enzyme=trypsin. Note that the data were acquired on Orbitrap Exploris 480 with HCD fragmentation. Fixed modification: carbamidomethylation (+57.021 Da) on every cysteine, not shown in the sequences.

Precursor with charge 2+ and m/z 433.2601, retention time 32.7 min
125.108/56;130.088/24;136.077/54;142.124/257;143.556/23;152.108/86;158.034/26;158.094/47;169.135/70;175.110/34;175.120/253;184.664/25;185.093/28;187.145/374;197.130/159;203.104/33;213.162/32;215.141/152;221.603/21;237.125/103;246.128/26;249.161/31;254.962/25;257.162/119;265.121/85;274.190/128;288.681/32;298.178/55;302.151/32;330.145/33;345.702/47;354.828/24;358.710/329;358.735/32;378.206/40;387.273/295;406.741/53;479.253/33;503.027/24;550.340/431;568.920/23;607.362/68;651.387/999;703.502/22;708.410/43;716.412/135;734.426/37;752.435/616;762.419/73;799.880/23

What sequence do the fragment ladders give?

A precursor at m/z 433.2601 with charge 2+ means a neutral mass of 864.506 Da.

The y series is read from the C-terminus and starts from water plus a proton (19.018):
y1 175.120: +156.102 = R
y2 274.190: +99.070 = V
y3 387.273: +113.083 = L/I
y4 550.340: +163.067 = Y
y5 651.387: +101.047 = T
y6 752.435: +101.048 = T
Going from the last y ion to the whole peptide (MH+): 113.08 = L/I

b series, N-terminal end first, starting from the mass of a proton (1.007):
b2 215.141: +214.134 = possibly L/I + T
b4 479.253: +264.112 = possibly T + Y
Delta (MH+ - H2O - last b): 368.25 = a gap (residues unknown)

Sequence matched: LTTYIVR (theoretical mass 864.507 Da). Note that the steps do not separate L from I.

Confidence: 99%
Peaks accounted for:
175.120,y1
274.190,y2
387.273,y3
550.340,y4
651.387,y5
752.435,y6
215.141,b2
479.253,b4
158.094,y1-NH3
257.162,y2-NH3
734.426,y6-H2O
197.130,b2-H2O
298.178,b3-H2O
187.145,a2
175.110,internal TT-CO
185.093,internal TT-H2O
203.104,internal TT
213.162,internal IV
237.125,internal TY-CO
265.121,internal TY
378.206,internal TYI
136.077,Y immonium